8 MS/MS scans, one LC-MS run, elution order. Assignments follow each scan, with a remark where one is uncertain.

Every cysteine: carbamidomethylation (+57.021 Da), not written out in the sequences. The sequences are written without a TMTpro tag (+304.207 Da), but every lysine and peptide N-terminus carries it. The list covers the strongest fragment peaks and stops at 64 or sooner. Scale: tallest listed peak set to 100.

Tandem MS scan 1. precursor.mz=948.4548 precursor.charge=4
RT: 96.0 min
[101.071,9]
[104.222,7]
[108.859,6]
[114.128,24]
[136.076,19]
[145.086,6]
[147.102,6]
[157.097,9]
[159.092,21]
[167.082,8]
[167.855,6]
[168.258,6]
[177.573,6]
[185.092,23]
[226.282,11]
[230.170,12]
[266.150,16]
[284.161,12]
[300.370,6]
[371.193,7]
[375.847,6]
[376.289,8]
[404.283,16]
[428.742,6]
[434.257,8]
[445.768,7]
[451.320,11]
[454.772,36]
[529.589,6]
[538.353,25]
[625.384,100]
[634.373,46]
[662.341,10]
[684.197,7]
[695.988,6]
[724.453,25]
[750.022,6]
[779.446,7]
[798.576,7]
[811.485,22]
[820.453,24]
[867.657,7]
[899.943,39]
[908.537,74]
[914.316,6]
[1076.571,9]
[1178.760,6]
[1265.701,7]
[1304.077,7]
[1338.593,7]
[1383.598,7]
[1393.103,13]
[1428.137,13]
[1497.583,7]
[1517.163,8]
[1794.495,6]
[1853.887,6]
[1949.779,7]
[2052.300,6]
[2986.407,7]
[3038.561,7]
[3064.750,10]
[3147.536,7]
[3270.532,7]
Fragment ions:
y1 +K	451.320
y2 +S	538.353
y3 +S	625.384
y4 +V	724.453
y5 +S	811.485
y6 +P	908.537
y6 2+	454.772
b1 +V	404.283
b3 +TE	634.373
b4 +W	820.453
b6 +QQ	1076.571
y6-H2O 2+	445.768
b20-NH3 2+	1304.077
b21-H2O 2+	1383.598
a1	376.289
int PS-CO	157.097
int PS-H2O	167.082
int PS	185.092
int VPS-H2O	266.150
int VPS	284.161
int PSVS	371.193
immonium Q	101.071
immonium Y	136.076
immonium W	159.092
Best hit: VTEWQQTY(+79.97)TYDSGIHSGANTCVPSVSSK
Estimated confidence: 0.40
Other possibilities: VTEWQQTYTY(+79.97)DSGIHSGANTCVPSVSSK 0.25; VTEWQQT(+79.97)YTYDSGIHSGANTCVPSVSSK 0.05
Same sequence; the site is what is uncertain.

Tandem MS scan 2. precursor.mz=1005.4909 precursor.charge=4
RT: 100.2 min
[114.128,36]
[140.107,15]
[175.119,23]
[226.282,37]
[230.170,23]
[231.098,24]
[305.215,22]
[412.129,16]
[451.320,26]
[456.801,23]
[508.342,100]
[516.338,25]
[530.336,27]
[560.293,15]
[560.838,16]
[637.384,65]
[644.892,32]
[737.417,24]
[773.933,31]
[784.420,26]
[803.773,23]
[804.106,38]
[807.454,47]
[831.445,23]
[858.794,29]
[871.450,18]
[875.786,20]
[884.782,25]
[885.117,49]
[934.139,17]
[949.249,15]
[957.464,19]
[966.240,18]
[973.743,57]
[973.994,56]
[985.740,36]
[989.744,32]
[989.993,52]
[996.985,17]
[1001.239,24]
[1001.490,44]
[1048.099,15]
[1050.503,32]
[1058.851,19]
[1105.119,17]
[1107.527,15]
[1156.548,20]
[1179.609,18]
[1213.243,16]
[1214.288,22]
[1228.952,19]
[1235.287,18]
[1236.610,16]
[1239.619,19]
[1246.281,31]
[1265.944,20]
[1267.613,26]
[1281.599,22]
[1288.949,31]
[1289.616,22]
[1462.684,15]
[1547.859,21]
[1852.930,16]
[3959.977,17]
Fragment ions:
y1 +K	451.320
y2 +G	508.342
y3 +E	637.384
y4 +M(+15.99)	784.420
y5 +S	871.450
b5 2+	456.801
b6 2+ +F	530.336
b11 2+	773.933
b12 2+ +D	831.445
b16 3+	803.773
b17 3+ +Y(+79.97)	884.782
y5-CH4SO	807.454
y8-CH4SO	1156.548
precursor-NH3 4+	1001.239
whole tag	305.215
b16 3+ isotope	804.106
b17 3+ isotope	885.117
precursor-NH3 4+ isotope	1001.490
Best hit: RPIIQFVESGDDKNSNY(+79.97)FSM(+15.99)DSM(+15.99)EGK
Estimated confidence: 0.55
Other possibilities: RPIIQFVESGDDKNS(+79.97)NYFSM(+15.99)DSM(+15.99)EGK 0.20; RPIIQFVESGDDKNSNYFS(+79.97)M(+15.99)DSM(+15.99)EGK 0.15
Same sequence; the site is what is uncertain.
Protein: Tripartite motif-containing protein 29 (TRIM29, Q14134)

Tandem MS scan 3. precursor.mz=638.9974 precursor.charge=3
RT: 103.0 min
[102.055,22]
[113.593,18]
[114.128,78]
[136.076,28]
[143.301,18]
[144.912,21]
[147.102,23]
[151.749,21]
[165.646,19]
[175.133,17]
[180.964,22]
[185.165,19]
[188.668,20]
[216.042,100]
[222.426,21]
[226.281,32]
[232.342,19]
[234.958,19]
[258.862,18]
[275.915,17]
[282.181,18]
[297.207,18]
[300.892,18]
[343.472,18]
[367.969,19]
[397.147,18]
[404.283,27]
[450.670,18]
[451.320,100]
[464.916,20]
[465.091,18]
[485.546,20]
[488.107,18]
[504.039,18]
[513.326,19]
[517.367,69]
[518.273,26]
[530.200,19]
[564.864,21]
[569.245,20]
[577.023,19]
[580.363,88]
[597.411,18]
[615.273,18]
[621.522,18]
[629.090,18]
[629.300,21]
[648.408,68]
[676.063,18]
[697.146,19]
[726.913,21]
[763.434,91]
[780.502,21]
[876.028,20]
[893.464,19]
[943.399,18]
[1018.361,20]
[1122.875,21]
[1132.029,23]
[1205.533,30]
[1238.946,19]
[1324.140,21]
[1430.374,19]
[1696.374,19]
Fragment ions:
y1 +K	451.320
y2 +E	580.363
b1 +V	404.283
b2 +I	517.367
b3 +M	648.408
b4 +D	763.434
int DY(+79.97)E	488.107
immonium E	102.055
immonium Y	136.076
immonium Y(ph)	216.042
Best hit: VIMDY(+79.97)ESLEK
Estimated confidence: 0.80
Other possibilities: VIMDYES(+79.97)LEK 0.20
Same sequence; the site is what is uncertain.
Protein: Purine nucleoside phosphorylase (PNP, P00491)

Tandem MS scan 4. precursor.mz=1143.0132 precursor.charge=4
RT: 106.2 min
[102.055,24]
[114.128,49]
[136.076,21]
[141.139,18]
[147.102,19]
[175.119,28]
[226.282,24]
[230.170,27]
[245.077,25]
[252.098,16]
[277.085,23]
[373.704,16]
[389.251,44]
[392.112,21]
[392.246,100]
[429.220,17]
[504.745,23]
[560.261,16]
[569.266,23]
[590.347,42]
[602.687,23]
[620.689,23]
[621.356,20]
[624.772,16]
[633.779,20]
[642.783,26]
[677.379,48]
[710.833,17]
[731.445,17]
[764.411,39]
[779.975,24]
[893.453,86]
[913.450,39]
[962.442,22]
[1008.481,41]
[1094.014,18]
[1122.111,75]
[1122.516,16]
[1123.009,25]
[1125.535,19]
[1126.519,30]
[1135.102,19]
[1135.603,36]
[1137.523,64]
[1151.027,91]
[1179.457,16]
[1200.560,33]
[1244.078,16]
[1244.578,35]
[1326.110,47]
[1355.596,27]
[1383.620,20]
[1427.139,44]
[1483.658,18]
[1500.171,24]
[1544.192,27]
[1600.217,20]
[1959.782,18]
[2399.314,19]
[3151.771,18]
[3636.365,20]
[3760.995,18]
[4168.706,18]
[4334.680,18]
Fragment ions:
y1 +R	175.119
y3 +TI	389.251
y12 2+	913.450
y16 2+	1122.516
y17 2+ +G	1151.027
y18 2+ +V	1200.560
y19 2+ +S	1244.078
y23 2+	1500.171
b1 +S	392.246
b3 +PT	590.347
b4 +S	677.379
b5 +S	764.411
b6 +E	893.453
b7 +D	1008.481
b8 +E	1137.523
b10 +M(+15.99)A	1355.596
b11 +Q	1483.658
y13-NH3 2+	962.442
int ED	245.077
int EM(+15.99)	277.085
int DEM(+15.99)	392.112
immonium E	102.055
immonium Y	136.076
y16 2+ isotope	1123.009
y19 2+ isotope	1244.578
Best hit: SPTSSEDEM(+15.99)AQSFSDYSVGSESDSSKEETIY(+79.97)DTIR
Estimated confidence: 0.99
Cleavages seen: 17 of 34 | Protein: SH3 and multiple ankyrin repeat domains protein 2 (SHANK2, Q9UPX8) | Order not shown by the fragments: P2-T3, M9-A10, F13-Y16, S20-D23, S24-D32, T33-I34

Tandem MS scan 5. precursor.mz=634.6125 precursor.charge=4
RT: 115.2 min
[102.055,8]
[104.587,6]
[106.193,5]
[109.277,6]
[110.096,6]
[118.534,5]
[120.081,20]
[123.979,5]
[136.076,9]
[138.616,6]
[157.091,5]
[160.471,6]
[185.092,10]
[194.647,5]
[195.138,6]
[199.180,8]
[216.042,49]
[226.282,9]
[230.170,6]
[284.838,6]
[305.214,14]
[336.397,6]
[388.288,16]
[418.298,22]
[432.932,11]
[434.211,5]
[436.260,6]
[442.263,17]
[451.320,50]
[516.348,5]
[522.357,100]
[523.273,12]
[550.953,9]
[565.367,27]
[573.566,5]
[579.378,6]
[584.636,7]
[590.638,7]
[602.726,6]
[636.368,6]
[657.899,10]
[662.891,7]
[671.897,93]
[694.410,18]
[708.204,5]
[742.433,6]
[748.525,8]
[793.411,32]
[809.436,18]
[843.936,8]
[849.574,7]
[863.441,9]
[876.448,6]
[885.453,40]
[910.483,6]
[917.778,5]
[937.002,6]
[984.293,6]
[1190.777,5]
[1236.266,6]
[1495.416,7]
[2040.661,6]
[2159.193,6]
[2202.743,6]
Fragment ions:
y1 +K	451.320
y2 +A	522.357
y4 +LI	748.525
y5 +T	849.574
b1 +L	418.298
b2 +F	565.367
b3 +E	694.410
b4 +D	809.436
b5 +T	910.483
b6 2+ +K	671.897
b7 2+ +Y(+79.97)	793.411
b8 2+ +T	843.936
b6-H2O 2+	662.891
b9-H2O 2+	885.453
immonium E	102.055
immonium F	120.081
immonium Y	136.076
immonium Y(ph)	216.042
whole tag	305.214
Best hit: LFEDTKY(+79.97)TTLIAK
Estimated confidence: 0.99
Cleavages seen: 11 of 12 | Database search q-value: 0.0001 | Protein: Testin (TES, Q9UGI8) | Order not shown by the fragments: none

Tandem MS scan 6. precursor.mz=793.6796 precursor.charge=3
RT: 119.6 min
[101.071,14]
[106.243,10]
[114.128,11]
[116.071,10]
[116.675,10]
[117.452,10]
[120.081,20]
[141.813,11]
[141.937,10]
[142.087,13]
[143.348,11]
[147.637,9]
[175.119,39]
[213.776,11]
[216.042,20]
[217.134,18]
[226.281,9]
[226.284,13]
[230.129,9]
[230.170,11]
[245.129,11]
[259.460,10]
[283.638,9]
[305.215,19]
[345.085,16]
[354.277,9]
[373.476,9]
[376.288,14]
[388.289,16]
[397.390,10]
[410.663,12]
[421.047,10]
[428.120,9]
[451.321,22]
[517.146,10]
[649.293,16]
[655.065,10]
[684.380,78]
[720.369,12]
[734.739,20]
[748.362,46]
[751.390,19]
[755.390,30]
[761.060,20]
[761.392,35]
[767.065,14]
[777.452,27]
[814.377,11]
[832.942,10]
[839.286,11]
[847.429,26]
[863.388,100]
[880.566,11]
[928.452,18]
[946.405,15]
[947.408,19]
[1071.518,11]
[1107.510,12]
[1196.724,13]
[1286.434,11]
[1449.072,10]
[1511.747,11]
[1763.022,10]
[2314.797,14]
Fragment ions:
y1 +R	175.119
y6	684.380
y8 +ED	928.452
b2 +TY(+79.97)	649.293
b3 +V	748.362
b4 +D	863.388
b6 +PF	1107.510
a3	720.369
immonium Q	101.071
immonium F	120.081
immonium Y(ph)	216.042
whole tag	305.215
Best hit: TY(+79.97)VDPFTY(+79.97)EDPNQAVR
Estimated confidence: 0.90
Cleavages seen: 7 of 15 | Protein: Ephrin type-A receptor 4 (EPHA4, P54764) | Order not shown by the fragments: T1-Y2, P5-F6, T7-Y8, E9-D10, P11-V15

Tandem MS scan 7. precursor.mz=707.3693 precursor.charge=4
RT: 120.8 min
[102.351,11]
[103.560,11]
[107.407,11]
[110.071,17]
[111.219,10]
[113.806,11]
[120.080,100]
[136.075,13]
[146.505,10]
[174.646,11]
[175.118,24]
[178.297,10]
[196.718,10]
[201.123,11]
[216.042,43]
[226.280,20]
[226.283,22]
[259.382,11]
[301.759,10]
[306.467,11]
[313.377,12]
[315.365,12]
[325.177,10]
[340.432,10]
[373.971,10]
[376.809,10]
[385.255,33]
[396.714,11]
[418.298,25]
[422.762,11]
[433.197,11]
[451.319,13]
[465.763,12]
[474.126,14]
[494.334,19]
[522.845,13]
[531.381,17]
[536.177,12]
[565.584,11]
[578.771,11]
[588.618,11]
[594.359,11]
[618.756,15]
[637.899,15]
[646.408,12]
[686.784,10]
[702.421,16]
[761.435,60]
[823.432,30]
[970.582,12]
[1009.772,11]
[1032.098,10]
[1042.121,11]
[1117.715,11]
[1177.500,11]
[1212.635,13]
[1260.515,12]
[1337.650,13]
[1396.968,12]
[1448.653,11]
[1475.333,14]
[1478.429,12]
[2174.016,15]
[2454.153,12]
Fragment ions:
y1 +R	175.118
y3 +PI	385.255
y6 2+ +GKI	494.334
y7 2+ +G	522.845
y11 2+	823.432
b1 +L	418.298
b2 +L	531.381
b3 +D	646.408
b4 +D	761.435
int TY(+79.97)E	474.126
immonium F	120.080
immonium Y	136.075
immonium Y(ph)	216.042
Best hit: LLDDFDGTY(+79.97)ETQGGKIPIR
Estimated confidence: 0.90
Other possibilities: LLDDFDGTYET(+79.97)QGGKIPIR 0.05
Same sequence; the site is what is uncertain.
Cleavages seen: 9 of 18 | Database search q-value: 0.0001 | Protein: Ephrin type-A receptor 1 (EPHA1, P21709) | Order not shown by the fragments: F5-T8, Y9-Q12, G14-I16, P17-I18

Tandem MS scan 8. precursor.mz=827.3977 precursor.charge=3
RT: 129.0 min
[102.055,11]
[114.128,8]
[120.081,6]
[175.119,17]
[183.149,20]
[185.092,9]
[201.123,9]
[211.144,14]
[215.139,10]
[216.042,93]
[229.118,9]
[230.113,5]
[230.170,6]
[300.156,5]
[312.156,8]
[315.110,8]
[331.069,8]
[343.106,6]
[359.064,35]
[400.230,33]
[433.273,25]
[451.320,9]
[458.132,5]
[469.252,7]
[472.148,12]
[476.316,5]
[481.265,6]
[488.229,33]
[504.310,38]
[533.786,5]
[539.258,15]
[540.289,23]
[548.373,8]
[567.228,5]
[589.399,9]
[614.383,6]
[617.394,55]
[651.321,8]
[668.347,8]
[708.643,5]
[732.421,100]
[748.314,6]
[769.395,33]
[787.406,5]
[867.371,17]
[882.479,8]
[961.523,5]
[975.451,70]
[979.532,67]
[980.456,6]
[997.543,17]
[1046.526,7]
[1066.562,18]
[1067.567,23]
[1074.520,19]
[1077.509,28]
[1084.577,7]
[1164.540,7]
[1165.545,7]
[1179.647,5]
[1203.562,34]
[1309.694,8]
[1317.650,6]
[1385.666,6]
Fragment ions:
y1 +R	175.119
y3 +PQ	400.230
y4 +S(+79.97)	567.228
y7 +TQA	867.371
y8 +L	980.456
y9 +P	1077.509
y9 2+	539.258
y10 +S	1164.540
b1 +Q	433.273
b2 +A	504.310
b3 +L	617.394
b4 +D	732.421
b5 +Y(+79.97)	975.451
b6 +V	1074.520
b7 +E	1203.562
y4-H3PO4	469.252
y5-H3PO4	540.289
y6-H3PO4	668.347
y6-H2O	748.314
y7-H3PO4	769.395
y8-H3PO4	882.479
y9-H3PO4	979.532
y10-H3PO4	1066.562
y10-H3PO4 2+	533.786
y11-H3PO4	1179.647
b9-H2O	1385.666
a2	476.316
a3	589.399
a6	1046.526
int PL-CO	183.149
int SP	185.092
int LS	201.123
int PL	211.144
int LT	215.139
int LD	229.118
int TQ	230.113
int ALD	300.156
int Y(+79.97)V-CO	315.110
int DY(+79.97)-CO	331.069
int Y(+79.97)V	343.106
int DY(+79.97)	359.064
int DY(+79.97)V	458.132
int LDY(+79.97)	472.148
immonium E	102.055
immonium Y(ph)	216.042
y10-H3PO4 isotope	1067.567
y10 isotope	1165.545
Best hit: QALDY(+79.97)VELSPLTQAS(+79.97)PQR
Estimated confidence: 0.99
Cleavages seen: 14 of 17 | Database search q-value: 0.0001 | Protein: TRIO and F-actin-binding protein (TRIOBP, Q9H2D6) | Order not shown by the fragments: T12-A14, P16-Q17

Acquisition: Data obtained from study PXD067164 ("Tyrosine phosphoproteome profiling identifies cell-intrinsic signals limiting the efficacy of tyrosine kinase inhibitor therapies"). The sample originates from Homo sapiens. Urea lysis, reduction/alkylation, trypsin digestion, C18 desalting, TMTpro labelling and pooling, anti-phosphotyrosine (4G10, PT-66) immunoprecipitation plus Fe-NTA enrichment; 140-min C18 nanoLC gradient, DDA on Orbitrap Exploris 480. Experimental condition: material: cultured cancer cells; medium: RPMI-1640 with 10% FBS; extract: phosphotyrosine peptide immunoprecipitation then Fe-NTA enrichment. Digestion was done with trypsin. The fragmentation method was HCD, and the measurements were made on Orbitrap Exploris 480.